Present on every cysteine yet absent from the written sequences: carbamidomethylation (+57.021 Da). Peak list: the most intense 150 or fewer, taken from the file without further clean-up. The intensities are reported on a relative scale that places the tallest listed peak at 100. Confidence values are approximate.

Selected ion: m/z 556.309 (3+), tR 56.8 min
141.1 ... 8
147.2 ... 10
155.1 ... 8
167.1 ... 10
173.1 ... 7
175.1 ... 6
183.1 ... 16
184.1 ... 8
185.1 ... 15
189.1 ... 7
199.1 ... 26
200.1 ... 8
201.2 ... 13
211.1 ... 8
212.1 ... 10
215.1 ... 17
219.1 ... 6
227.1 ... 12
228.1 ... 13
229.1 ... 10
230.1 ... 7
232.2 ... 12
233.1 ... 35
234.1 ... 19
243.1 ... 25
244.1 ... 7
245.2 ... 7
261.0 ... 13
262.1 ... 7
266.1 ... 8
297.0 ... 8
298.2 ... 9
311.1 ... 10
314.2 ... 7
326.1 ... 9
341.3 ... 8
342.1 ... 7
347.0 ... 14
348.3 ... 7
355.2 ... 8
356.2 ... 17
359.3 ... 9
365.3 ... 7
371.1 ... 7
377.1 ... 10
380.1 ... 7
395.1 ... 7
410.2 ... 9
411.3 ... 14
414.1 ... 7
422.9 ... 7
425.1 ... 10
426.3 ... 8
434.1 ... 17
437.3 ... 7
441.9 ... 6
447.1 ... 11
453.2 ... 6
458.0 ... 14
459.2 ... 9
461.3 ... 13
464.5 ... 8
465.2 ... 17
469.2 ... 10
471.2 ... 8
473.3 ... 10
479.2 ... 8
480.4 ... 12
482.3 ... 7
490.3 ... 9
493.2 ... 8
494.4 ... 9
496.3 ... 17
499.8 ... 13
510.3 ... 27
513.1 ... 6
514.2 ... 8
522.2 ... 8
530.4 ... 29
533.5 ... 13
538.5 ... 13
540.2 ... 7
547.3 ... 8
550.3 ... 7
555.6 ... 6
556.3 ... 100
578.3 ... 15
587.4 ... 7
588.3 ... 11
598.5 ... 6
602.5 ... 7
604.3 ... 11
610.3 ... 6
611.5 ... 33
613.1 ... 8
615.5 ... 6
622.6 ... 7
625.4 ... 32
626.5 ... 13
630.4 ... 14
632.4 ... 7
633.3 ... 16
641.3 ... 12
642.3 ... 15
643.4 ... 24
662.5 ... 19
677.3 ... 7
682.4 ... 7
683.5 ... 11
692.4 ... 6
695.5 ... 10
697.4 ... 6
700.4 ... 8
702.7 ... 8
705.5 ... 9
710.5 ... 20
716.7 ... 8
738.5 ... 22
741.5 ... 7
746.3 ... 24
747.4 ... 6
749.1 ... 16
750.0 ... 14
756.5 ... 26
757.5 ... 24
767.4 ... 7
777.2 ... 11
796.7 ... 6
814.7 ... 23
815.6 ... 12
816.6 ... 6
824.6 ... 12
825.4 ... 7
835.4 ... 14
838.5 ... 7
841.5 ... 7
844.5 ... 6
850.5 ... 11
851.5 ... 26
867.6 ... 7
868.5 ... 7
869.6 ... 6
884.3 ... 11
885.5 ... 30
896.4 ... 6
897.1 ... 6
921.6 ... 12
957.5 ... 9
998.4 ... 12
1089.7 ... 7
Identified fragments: 185.1 y1 | 298.2 y2 | 411.3 y3 | 510.3 y4 | 611.5 y5 | 710.5 y6 | 824.6 y7 | 921.6 y8 | 461.3 y8^2 | 1089.7 y10 | 211.1 b2 | 326.1 b3 | 578.3 b5 | 746.3 b7 | 957.5 b9 | 479.2 b9^2 | 183.1 a2 | 747.4 b7 M+1
Top candidate: IPDHDPAPNVTVLLR[+10.0083], 99%
Modifications: a heavy SILAC label on R15 | Elemental formula: C68[13C]6H121N17[15N]4O22 | Theoretical neutral mass: 1665.9078 Da | Bond coverage: 11 of 14 | Protein: Ribosome-binding protein 1 (RRBP1, Q9P2E9) | Protein's organism: Homo sapiens | Neutral mass: 1665.905 Da | Stretches of unproven order: I1-P2, H4-D5, P6-A7

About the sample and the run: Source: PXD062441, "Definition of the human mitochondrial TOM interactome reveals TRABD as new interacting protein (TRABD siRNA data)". The biological source of the sample is Homo sapiens. Sample conditions: strain: HEK293 Flp-In T-REx; material: whole cell lysate; medium: SILAC DMEM high glucose with 10% dialyzed FBS; time: 72 h after siRNA transfection; silac mix: TRABD siRNA versus non-targeting siRNA. Digestion enzyme: trypsin. The fragmentation method was HCD, and the measurements were made on Orbitrap Ascend. Expect fragment mass errors of up to 0.5 m/z.